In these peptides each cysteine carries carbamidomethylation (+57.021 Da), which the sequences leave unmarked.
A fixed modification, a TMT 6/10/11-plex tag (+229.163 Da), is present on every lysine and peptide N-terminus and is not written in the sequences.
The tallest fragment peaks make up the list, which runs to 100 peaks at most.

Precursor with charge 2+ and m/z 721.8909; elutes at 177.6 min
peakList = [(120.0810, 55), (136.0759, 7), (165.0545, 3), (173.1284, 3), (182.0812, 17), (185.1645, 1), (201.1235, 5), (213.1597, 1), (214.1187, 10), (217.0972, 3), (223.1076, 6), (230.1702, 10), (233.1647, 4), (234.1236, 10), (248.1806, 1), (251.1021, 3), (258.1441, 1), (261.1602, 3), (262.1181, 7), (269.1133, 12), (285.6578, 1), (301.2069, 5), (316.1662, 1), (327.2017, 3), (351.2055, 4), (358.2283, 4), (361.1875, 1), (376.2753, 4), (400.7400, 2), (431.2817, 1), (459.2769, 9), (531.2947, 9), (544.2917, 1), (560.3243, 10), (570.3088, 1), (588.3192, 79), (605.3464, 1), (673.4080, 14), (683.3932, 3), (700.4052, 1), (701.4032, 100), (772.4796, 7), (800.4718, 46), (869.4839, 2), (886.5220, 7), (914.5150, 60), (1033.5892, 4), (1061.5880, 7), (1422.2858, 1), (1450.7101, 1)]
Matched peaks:
- b5, 701.4032
- b4, 588.3192
- b7, 914.5150
- imm(F), 120.0810
- b6, 800.4718
- y1, 182.0812
- a5, 673.4080
- y2, 269.1133
- a4, 560.3243
- internal VN, 214.1187
- internal NF-CO, 234.1236
- cleaved tag, 230.1702
- b3, 459.2769
- a6, 772.4796
- b8, 1061.5880
- imm(Y), 136.0759
- a7, 886.5220
- internal NF, 262.1181
- internal LS, 201.1235
- b1, 301.2069
- b2, 358.2283
- a8, 1033.5892
- internal FL-CO, 233.1647
- b5-H2O, 683.3932
- internal LVN, 327.2017
- internal LS-CO, 173.1284
- y2-H2O, 251.1021
- internal FL, 261.1602
- a3, 431.2817
- internal VNF, 361.1875
- b4-H2O, 570.3088
- internal LV-CO, 185.1645
- internal LV, 213.1597
Best match: AGTELVNFLSY
Confidence: high, 99%
Modified residues: only the fixed ones; Monoisotopic mass: 1441.7656 Da; Source protein: Apolipoprotein A-II (APOA2, P02652); Observed mass: 1441.767 Da; Order taken from the database: none

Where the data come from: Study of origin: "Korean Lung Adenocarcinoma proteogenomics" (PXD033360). This sample is of Homo sapiens origin. Recorded for this sample: material: lung tissue; clinical group: never-smoker lung adenocarcinoma without EGFR or ALK alteration; extract: tryptic peptides, high-pH reversed-phase fraction, global proteome; fraction: 6. Enzyme used for proteolysis: trypsin. Mass spectrometer Q Exactive, fragmentation HCD.